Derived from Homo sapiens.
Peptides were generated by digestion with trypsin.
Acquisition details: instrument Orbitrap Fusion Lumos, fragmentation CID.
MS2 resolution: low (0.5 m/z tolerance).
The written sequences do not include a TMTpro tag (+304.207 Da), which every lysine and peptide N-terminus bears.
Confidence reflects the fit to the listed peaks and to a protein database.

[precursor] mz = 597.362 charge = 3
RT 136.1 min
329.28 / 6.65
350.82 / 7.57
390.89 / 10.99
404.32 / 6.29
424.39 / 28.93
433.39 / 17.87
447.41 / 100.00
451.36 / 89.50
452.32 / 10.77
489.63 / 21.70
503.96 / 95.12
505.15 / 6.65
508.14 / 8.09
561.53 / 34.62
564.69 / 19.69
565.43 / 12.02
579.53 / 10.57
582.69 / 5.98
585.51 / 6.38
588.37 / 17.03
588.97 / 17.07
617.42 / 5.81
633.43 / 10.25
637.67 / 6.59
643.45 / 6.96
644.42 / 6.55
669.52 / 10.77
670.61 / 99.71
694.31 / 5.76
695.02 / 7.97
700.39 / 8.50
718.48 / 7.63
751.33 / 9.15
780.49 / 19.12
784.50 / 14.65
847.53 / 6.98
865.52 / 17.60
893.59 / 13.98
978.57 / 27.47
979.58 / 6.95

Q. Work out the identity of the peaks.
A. y1 451.36; y3 669.52; y4 784.50; y7^2+ 579.53; y8^2+ 643.45; y9^2+ 700.39; b3 633.43; b4 780.49; b4^2+ 390.89; b5 893.59; b5^2+ 447.41; b6^2+ 503.96; b7^2+ 561.53; b9^2+ 670.61; y1-18 433.39; y1 iso1 452.32

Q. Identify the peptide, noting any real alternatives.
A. SLQFIIDAFK, confident

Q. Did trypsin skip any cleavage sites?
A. No missed cleavages.